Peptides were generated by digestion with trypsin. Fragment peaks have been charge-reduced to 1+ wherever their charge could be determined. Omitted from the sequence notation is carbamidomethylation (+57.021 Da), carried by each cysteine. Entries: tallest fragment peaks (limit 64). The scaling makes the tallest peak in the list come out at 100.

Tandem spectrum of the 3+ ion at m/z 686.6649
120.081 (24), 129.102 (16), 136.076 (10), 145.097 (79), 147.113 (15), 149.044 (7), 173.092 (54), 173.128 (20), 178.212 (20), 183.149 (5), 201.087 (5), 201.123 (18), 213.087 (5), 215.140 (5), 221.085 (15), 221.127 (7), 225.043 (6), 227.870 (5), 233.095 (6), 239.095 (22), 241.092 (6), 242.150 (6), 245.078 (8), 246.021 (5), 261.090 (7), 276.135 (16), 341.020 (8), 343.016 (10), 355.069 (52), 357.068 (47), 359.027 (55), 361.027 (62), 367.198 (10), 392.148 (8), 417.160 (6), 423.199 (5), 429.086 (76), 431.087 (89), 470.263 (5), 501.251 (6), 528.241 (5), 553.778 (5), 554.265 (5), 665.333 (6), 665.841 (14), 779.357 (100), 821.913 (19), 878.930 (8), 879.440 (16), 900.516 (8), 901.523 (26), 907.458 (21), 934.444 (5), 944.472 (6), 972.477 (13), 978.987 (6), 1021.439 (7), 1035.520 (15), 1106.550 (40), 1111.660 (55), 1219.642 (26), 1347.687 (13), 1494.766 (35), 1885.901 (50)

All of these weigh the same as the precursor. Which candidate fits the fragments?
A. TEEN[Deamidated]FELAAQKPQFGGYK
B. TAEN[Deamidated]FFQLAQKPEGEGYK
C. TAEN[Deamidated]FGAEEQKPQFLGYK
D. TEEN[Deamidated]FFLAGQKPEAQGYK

The peptide is TAEN[Deamidated]FFQLAQKPEGEGYK (B). Count of matched b and y ions: 3 for A, 15 for B, 8 for C and 3 for D.

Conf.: 85%
Annotation:
- 120.08: imm(F)
- 129.10: y1-H2O
- 136.08: imm(Y)
- 145.10: a2
- 147.11: y1
- 173.09: b2
- 201.09: internal AE
- 242.15: internal QL
- 245.08: internal EN[Deamidated]
- 276.14: internal FQ
- 367.20: y3
- 392.15: internal EN[Deamidated]F
- 417.16: b4
- 553.78: y10²⁺
- 665.33: y12-H2O²⁺
- 665.84: y12-NH3²⁺
- 779.36: y7
- 878.93: y15²⁺
- 879.44: y15²⁺+i
- 907.46: y8
- 934.44: b8-H2O
- 978.99: y17²⁺
- 1035.52: y9
- 1106.55: y10
- 1219.64: y11
- 1347.69: y12
- 1494.77: y13
- 1885.90: y16